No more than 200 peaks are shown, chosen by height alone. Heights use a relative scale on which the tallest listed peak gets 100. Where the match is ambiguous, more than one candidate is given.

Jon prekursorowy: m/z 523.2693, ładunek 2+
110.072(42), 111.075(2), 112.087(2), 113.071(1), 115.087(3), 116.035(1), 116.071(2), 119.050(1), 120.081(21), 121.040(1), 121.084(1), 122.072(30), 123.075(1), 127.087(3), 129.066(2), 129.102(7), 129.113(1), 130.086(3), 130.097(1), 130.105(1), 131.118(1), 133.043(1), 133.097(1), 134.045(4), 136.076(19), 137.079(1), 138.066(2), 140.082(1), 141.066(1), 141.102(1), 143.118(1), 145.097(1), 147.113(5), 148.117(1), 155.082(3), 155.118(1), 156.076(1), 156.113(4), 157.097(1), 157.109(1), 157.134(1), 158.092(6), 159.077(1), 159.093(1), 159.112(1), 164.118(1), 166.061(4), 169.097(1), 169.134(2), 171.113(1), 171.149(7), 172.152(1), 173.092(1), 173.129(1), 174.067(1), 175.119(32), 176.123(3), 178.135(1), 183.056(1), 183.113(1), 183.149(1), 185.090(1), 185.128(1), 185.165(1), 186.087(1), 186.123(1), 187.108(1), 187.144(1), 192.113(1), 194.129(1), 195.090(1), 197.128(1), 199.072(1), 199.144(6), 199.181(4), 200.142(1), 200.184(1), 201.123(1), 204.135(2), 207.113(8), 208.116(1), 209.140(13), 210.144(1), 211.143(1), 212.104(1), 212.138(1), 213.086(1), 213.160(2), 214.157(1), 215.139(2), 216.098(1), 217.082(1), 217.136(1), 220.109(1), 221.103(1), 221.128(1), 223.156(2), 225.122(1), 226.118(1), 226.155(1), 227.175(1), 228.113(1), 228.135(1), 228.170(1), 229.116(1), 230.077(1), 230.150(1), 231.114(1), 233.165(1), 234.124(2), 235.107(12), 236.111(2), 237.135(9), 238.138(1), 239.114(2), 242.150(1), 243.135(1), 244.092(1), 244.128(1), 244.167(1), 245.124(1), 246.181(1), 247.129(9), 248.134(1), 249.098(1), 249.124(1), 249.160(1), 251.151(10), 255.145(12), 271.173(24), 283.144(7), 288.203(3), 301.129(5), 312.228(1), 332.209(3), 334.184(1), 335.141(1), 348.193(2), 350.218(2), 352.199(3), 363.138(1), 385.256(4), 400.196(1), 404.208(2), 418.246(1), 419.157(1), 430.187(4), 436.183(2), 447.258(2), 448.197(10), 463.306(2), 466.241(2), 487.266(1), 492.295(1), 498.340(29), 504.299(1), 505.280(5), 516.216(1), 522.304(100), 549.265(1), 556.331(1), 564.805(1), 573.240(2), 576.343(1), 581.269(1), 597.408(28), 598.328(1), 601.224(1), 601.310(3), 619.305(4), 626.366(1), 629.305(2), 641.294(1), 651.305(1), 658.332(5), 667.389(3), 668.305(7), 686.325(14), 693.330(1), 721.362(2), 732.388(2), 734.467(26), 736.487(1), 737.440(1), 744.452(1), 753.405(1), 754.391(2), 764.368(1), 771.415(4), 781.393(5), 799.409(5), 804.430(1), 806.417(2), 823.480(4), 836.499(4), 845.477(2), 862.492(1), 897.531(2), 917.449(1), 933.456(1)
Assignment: IHTNYGIID
Confidence: 0.85
Modified residues: none; Elemental formula: C47H72N12O15; Precursor mass error: +0.0 ppm; Explained intensity: 19%; Cleavages seen: 7 of 8; Precursor neutral mass: 1044.524 Da; Peptide ends: one end was not made by the enzyme; Order taken from the database: I1-H2
Peak labels: 110.072 -> imm H | 111.075 -> imm H M+1 | 116.035 -> y1-H2O | 134.045 -> y1 | 136.076 -> imm Y | 137.079 -> imm Y M+1 | 223.156 -> a2 | 229.116 -> y2-H2O | 247.129 -> y2 | 248.134 -> y2 M+1 | 251.151 -> b2 | 334.184 -> b3-H2O | 352.199 -> b3 | 436.183 -> internal-TNYG | 447.258 -> internal-YGII | 466.241 -> b4 | 516.216 -> internal-HTNY | 601.310 -> a5 | 629.305 -> b5 | 658.332 -> a6 | 686.325 -> b6 | 771.415 -> a7 | 781.393 -> b7-H2O | 799.409 -> b7

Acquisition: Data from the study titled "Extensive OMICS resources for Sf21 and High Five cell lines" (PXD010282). Species in the dataset: Spodoptera frugiperda and Trichoplusia ni. Conditions of this sample: strain: Sf21; material: cells; extract: tryptic peptides, high pH reversed-phase prefractionated; method: MaxQuant Andromeda peak list, HCD FTMS. Proteins were subjected to digestion with trypsin. Fragment m/z values are singly charged equivalents where a charge could be assigned, and as recorded otherwise.